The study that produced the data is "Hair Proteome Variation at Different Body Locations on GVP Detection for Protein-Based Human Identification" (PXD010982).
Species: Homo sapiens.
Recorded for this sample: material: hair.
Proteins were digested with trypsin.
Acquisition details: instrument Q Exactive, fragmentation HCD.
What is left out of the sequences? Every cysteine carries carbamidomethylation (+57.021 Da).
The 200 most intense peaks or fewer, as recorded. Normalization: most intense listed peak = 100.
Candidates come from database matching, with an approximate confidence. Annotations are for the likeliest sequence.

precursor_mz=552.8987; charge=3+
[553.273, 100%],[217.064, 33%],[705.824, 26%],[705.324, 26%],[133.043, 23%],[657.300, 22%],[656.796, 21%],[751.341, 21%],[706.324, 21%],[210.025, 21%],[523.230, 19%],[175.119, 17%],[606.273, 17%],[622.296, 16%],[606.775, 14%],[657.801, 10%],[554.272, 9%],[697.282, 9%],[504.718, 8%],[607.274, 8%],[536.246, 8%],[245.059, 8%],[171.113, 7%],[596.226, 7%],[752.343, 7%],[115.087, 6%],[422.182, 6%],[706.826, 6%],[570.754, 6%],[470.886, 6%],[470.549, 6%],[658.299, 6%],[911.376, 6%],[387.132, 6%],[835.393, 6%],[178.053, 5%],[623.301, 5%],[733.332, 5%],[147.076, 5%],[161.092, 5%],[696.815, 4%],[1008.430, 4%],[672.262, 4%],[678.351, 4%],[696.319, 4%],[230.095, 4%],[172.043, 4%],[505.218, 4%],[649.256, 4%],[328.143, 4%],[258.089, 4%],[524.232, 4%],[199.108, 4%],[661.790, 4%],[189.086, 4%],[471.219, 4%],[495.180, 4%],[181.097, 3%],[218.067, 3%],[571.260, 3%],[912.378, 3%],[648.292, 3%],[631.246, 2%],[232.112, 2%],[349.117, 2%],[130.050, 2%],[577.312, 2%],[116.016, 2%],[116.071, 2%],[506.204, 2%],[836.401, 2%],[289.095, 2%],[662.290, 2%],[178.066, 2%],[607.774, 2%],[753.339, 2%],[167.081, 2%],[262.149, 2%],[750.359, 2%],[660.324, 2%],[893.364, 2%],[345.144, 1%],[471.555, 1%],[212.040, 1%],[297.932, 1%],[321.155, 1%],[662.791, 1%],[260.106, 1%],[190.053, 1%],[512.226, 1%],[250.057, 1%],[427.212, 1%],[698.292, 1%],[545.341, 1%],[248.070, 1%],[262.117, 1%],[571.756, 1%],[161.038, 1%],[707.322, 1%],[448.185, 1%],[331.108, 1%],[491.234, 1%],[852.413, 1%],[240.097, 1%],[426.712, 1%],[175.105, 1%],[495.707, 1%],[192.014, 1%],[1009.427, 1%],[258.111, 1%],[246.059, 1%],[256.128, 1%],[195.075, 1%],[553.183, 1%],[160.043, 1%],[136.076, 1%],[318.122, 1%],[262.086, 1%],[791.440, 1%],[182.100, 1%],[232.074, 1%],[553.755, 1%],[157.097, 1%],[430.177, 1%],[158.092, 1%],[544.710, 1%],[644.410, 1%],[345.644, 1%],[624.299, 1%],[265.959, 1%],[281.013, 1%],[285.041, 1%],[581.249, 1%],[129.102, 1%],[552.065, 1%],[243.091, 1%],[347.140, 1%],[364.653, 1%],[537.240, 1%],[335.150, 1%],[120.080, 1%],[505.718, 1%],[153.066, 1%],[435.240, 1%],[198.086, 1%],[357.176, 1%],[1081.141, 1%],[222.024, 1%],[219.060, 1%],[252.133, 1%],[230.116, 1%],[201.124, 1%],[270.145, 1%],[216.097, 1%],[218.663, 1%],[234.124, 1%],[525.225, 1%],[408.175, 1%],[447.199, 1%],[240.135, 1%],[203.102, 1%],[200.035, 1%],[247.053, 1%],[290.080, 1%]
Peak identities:
- imm. C(cam), 133.043
- y1-17, 158.092
- a2, 161.092
- y1, 175.119
- b2, 189.086
- y4^2, 262.117
- y2, 262.149
- b3-18, 331.108
- SCV internal, 347.140
- b3, 349.117
- PCQ[Deamidated] internal, 387.132
- y3, 422.182
- b4-18, 430.177
- b4, 448.185
- y8-18^2, 495.707
- y8^2, 504.718
- y4-18, 505.218
- y4-17, 506.204
- y4, 523.230
- y4 M+1, 524.232
- y5, 622.296
- y5 M+1, 623.301
- y5 M+2, 624.299
- b6-18, 631.246
- b6, 649.256
- y6-18, 733.332
- y6, 751.341
- y6 M+1, 752.343
- y6 M+2, 753.339
- y7-18, 893.364
- y7, 911.376
- y7 M+1, 912.378
- y8, 1008.430
- y8 M+1, 1009.427
Interpretation: TSCVSNPCQ[Deamidated]VTCSR
P(correct): 99%
Chemical formula: C62H105N21O26S3
Error: +2.5 ppm
Matched intensity: 24%
Backbone bonds with an ion: 11 of 13
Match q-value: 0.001
Protein match: Keratin-associated protein 11-1 (KRTAP11-1, Q8IUC1)
Protein positions: 74-87
Taxon: Homo sapiens
Order not fixed by the main ion series: T1-S2, S5-N6